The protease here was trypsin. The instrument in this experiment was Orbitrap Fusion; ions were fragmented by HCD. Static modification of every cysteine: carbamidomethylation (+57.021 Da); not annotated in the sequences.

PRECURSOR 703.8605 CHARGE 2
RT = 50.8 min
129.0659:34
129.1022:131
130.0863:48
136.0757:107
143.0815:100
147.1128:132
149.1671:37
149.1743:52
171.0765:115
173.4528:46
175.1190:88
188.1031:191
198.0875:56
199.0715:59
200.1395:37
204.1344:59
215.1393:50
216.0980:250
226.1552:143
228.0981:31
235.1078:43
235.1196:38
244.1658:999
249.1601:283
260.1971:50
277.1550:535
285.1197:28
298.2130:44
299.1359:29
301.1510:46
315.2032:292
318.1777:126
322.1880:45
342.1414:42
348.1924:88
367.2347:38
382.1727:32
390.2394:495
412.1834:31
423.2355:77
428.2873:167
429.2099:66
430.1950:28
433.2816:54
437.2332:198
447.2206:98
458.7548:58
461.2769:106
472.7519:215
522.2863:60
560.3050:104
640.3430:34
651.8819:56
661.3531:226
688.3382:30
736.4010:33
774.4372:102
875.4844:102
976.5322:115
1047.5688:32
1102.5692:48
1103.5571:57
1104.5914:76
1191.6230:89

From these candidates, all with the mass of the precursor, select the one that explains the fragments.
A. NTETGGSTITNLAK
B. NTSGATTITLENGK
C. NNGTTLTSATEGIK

B = NTSGATTITLENGK. Count the b and y ions that match: 3 for A, 13 for B and 2 for C.

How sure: high, 99%
Interpreted peaks: 147.1128 y1 +K; 204.1344 y2 +G; 318.1777 y3 +N; 447.2206 y4 +E; 560.3050 y5 +L; 661.3531 y6 +T; 774.4372 y7 +I; 875.4844 y8 +T; 976.5322 y9 +T; 1047.5688 y10 +A; 1104.5914 y11 +G; 1191.6230 y12 +S; 216.0980 b2 +NT; 129.1022 y1-H2O; 130.0863 y1-NH3; 301.1510 y3-NH3; 429.2099 y4-H2O; 430.1950 y4-NH3; 198.0875 b2-H2O; 199.0715 b2-NH3; 285.1197 b3-H2O; 342.1414 b4-H2O; 188.1031 a2